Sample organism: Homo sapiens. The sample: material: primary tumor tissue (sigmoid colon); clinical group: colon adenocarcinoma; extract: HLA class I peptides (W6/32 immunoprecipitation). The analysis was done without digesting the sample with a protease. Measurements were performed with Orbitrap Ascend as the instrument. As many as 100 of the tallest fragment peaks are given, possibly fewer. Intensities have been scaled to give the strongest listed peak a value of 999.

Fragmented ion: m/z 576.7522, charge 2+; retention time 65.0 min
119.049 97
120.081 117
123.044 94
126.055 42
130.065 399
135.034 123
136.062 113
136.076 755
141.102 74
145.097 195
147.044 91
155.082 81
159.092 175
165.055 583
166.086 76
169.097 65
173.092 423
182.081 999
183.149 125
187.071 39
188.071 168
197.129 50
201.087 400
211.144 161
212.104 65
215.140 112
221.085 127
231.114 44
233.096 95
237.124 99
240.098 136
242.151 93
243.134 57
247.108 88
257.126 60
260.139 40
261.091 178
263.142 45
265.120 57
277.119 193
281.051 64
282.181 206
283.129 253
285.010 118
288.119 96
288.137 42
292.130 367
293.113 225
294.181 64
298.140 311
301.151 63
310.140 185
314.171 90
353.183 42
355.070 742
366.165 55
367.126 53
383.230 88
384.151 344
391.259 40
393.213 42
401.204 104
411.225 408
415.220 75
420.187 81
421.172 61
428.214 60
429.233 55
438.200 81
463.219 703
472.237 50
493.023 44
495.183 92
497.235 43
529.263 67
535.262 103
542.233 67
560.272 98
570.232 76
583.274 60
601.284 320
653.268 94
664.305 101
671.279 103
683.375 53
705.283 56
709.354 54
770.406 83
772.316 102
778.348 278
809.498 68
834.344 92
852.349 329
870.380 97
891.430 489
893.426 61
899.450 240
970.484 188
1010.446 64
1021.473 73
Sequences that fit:
* TAQPNGDWTY (fair)
Measured neutral mass: 1151.490 Da
Identified fragments:
| m/z | ion |
|---|---|
| 136.08 | imm(Y) |
| 145.10 | a2 |
| 155.08 | b2-H2O |
| 159.09 | imm(W) |
| 173.09 | b2 |
| 182.08 | y1 |
| 265.12 | y2-H2O |
| 283.13 | y2 |
| 301.15 | b3 |
| 384.15 | int. PNGD |
| 570.23 | int. PNGDW |
| 671.28 | int. PNGDWT |
| 834.34 | y7-H2O |
| 852.35 | y7 |
| 870.38 | b8 |
Looks chimeric with: AEITGEIQQY (2+, m/z 576.28): b2 201.09, y2 310.14, b3 314.17, b4 415.22, y3 438.20, b5 472.24, b6 601.28, b9 970.48